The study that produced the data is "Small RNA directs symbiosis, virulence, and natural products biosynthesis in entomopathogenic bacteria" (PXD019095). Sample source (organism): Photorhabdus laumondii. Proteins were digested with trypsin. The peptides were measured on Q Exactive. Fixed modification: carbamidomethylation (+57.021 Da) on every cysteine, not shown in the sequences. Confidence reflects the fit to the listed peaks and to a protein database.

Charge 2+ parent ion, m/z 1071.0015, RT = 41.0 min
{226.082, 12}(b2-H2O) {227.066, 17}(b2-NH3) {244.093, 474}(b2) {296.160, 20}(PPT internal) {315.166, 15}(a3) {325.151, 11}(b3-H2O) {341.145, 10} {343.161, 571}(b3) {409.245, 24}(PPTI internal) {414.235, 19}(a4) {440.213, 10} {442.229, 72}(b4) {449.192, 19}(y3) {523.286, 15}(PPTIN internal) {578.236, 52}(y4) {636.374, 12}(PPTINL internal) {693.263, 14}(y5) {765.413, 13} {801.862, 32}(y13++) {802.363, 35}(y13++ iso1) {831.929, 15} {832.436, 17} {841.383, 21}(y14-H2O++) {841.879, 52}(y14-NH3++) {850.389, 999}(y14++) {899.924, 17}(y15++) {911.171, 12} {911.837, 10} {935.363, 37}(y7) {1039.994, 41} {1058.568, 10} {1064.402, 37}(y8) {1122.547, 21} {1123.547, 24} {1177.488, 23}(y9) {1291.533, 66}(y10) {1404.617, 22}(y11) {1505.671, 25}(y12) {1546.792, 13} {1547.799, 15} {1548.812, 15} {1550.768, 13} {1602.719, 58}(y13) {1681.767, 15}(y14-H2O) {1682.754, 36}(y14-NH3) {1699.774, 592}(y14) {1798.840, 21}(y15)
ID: DQVVPPTINLENQDENCR [99%]
PTMs: only the fixed ones | Elemental formula: C87H141N27O34S | Monoisotopic mass: 2139.9855 Da | Matched intensity: 93% | Backbone bonds with an ion: 13 of 17 | Neutral mass: 2139.988 Da | Order taken from the database: D1-Q2, N12-Q13, N16-R18